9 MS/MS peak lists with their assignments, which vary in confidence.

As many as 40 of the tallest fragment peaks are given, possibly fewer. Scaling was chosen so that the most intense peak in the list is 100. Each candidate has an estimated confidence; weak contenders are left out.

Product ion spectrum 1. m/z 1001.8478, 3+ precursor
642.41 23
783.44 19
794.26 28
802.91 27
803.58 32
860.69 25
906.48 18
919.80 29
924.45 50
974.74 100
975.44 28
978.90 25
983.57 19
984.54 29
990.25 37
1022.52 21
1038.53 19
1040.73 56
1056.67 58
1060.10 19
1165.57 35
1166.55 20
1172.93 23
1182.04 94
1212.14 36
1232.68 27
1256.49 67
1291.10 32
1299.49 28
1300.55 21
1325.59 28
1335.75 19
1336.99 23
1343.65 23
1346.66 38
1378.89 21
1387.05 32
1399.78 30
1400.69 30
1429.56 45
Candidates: {"NVVNNTPFAVDLDPATGIQISSSVASSATK": "90%"}
Modifications: none; Precursor error: +0.6 ppm; Observed mass: 3002.522 Da
Peak assignments:
b6 642.41
y17++ 802.91
y18++ 860.69
y10-H2O 906.48
y10 924.45
y20++ 974.74
b10-H2O 1038.53
b20++ 1040.73
b10 1056.67
y12 1165.57
y12 isotope 1166.55
y24++ 1182.04
b25++ 1256.49
b26++ 1299.49
y14 1335.75
b27++ 1343.65
y27++ 1346.66
b28++ 1378.89
b13 1399.78
b13 isotope 1400.69
b29++ 1429.56

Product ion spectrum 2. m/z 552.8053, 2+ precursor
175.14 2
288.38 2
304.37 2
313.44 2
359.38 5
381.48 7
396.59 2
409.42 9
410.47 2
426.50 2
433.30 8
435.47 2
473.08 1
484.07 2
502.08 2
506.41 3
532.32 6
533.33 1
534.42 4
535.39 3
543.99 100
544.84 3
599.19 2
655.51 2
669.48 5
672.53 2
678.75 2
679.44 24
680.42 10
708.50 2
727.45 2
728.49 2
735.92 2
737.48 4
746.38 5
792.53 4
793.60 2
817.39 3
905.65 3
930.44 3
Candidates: {"QALIFVEER": "99%"}
Modifications: none; Precursor error: -1.3 ppm; Observed mass: 1103.596 Da
Peak assignments:
y2 304.37
b4-NH3 409.42
b4-NH3 isotope 410.47
y3 433.30
y4 532.32
y4 isotope 533.33
precursor-H2O++ 543.99
b6-NH3 655.51
b6 672.53
y5 679.44
y5 isotope 680.42
y6 792.53
y6 isotope 793.60
y7 905.65
b8 930.44

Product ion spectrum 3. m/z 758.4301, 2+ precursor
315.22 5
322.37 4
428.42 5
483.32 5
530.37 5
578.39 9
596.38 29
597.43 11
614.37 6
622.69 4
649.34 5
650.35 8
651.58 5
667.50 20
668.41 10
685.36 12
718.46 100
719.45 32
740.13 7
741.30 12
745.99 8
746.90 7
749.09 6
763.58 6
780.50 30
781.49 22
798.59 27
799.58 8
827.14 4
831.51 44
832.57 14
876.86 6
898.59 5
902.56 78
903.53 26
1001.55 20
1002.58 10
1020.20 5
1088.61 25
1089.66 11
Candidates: {"SLNLSVALPIADFR": "99%"}
Modifications: none; Precursor error: -0.0 ppm; Observed mass: 1514.846 Da
Peak assignments:
b3 315.22
y2 322.37
b4 428.42
b6-H2O 596.38
b6 614.37
b7-H2O 667.50
b7 685.36
y6 718.46
y6 isotope 719.45
b8-H2O 780.50
b8 798.59
b8 isotope 799.58
y7 831.51
y7 isotope 832.57
y8 902.56
y8 isotope 903.53
y9 1001.55
y9 isotope 1002.58
y10 1088.61
y10 isotope 1089.66

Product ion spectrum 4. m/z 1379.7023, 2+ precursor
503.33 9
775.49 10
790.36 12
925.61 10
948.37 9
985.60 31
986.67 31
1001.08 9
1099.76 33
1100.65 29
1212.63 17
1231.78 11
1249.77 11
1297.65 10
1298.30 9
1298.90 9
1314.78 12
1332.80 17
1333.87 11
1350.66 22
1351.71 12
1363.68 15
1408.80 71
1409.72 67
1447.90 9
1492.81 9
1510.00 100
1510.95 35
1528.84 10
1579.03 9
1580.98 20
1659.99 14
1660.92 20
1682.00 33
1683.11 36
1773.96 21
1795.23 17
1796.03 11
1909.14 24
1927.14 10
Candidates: {"GNAESSLSSMITATPVINPSLANLQDK": "90%"}
Modifications: none; Precursor error: +1.7 ppm; Observed mass: 2757.390 Da
Peak assignments:
y4 503.33
y9 985.60
y10 1099.76
y10 isotope 1100.65
y11 1212.63
b13-H2O 1231.78
b13 1249.77
b14-H2O 1332.80
b14-H2O isotope 1333.87
b14 1350.66
b14 isotope 1351.71
y13 1408.80
y13 isotope 1409.72
b15 1447.90
y14-NH3 1492.81
y14 1510.00
y14 isotope 1510.95
b16-H2O 1528.84
y15 1580.98
b17 1659.99
y16 1682.00
y16 isotope 1683.11
b18 1773.96
y17 1795.23
y18-NH3 1909.14

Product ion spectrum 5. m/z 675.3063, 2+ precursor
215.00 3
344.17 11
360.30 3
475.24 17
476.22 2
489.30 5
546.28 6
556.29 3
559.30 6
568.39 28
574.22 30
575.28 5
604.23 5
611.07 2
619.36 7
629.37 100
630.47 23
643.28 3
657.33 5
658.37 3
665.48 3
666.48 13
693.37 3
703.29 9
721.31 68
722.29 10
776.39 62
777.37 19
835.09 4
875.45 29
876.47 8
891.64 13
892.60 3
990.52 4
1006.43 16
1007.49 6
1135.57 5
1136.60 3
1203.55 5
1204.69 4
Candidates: {"DVEMVM(ox)PGDNVK": "99%"}
Modifications: oxidation on M6; Precursor error: -1.7 ppm; Observed mass: 1348.598 Da
Peak assignments:
b2 215.00
b3 344.17
y3 360.30
b4 or y4 475.24
a5 546.28
b5-H2O 556.29
y10-H2O++ 559.30
y10++ 568.39
b5 574.22
b5 isotope 575.28
y6 629.37
y6 isotope 630.47
precursor-H2O++ 666.48
a6 693.37
b6-H2O 703.29
b6 721.31
b6 isotope 722.29
y7 776.39
y7 isotope 777.37
y8 875.45
y8 isotope 876.47
b9 990.52
y9 1006.43
y9 isotope 1007.49
y10 1135.57
y10 isotope 1136.60
b11 1203.55
b11 isotope 1204.69

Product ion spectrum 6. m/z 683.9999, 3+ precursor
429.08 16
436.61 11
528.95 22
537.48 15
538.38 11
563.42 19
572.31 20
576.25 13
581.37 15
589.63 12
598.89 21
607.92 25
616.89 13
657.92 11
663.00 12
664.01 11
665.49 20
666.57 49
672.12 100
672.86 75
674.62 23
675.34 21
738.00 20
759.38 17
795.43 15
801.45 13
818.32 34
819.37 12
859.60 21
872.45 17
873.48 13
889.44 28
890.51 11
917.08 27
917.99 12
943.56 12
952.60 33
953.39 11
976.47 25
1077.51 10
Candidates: {"VRGM(ox)DIAITTSAQNNEDAK": "99%"}
Modifications: oxidation on M4; Precursor error: -0.9 ppm; Observed mass: 2048.978 Da
Peak assignments:
b10-H2O++ 528.95
b11-H2O++ 572.31
y5 576.25
y11++ 589.63
b12-H2O++ 607.92
b12++ 616.89
b13-H2O++ 672.12
b14++ 738.00
b7 759.38
y7 818.32
y7 isotope 819.37
b16++ 859.60
b8 872.45
y8 889.44
y8 isotope 890.51
b17++ 917.08
b18-H2O++ 943.56
b18++ 952.60
y9 976.47
y10 1077.51

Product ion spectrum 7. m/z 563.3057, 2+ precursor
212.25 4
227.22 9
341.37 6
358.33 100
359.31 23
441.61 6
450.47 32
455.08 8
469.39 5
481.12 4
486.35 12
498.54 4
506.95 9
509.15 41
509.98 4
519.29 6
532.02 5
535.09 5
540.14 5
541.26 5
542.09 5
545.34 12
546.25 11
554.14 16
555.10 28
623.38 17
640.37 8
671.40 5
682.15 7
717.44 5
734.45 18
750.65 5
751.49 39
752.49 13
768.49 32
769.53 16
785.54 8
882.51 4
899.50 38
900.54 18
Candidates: {"LLNNNAQPNK": "99%"}
Modifications: none; Precursor error: +2.7 ppm; Observed mass: 1124.597 Da
Peak assignments:
b2 227.22
b3 341.37
y3 358.33
y3 isotope 359.31
y8++ 450.47
y4-NH3 469.39
y4 486.35
y9++ 506.95
precursor-H2O++ 554.14
b6-NH3 623.38
b6 640.37
y6 671.40
b7-NH3 751.49
b7-NH3 isotope 752.49
b7 768.49
b7 isotope 769.53
y7 785.54
y8-NH3 882.51
y8 899.50
y8 isotope 900.54

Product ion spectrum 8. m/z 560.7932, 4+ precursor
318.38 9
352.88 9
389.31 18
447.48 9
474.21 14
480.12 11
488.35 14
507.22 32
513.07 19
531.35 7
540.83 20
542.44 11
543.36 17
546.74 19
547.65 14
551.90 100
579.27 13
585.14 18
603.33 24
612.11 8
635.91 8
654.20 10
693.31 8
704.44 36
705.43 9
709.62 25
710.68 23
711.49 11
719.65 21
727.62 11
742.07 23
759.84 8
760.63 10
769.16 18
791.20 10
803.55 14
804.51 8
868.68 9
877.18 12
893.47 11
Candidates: {"QTTAHNDDKVTIIVTDVAGNK": "90%"}
Modifications: none; Precursor error: -0.3 ppm; Observed mass: 2239.144 Da
Peak assignments:
y3 or b6-H2O++ 318.38
y7++ 352.88
y4 389.31
y5 488.35
y6 603.33
y7 704.44
y7 isotope 705.43
b13++ 719.65
b14++ 769.16
y8 803.55
y8 isotope 804.51
b16++ 877.18

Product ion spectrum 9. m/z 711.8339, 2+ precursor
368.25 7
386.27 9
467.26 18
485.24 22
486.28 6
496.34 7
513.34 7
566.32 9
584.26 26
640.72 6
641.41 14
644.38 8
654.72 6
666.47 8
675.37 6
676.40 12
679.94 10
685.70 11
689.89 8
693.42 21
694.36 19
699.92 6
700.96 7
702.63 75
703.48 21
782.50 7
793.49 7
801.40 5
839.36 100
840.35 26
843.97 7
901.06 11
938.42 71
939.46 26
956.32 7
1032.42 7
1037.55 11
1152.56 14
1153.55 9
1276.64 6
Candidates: {"AAGADVVGM(ox)EDLMK": "75%", "AAGADVVGMEDLM(ox)K": "20%"}
Observed mass: 1421.653 Da
Peak assignments, assuming the first:
b5-H2O 368.25
b5 386.27
b6-H2O 467.26
b6 485.24
b6 isotope 486.28
b7-H2O 566.32
b7 584.26
y12++ 640.72
b8 641.41
y13++ 676.40
precursor-H2O++ 702.63
y6 782.50
y7 839.36
y7 isotope 840.35
y8 938.42
y8 isotope 939.46
b11 1032.42
y9 1037.55
y10 1152.56
y10 isotope 1153.55
b13 1276.64

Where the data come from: Organisms in this study: Bathymodiolus thermophilus and Bathymodiolus azoricus. The peptides come from proteins digested with trypsin. The fragment scans are low resolution (about ±0.5 m/z).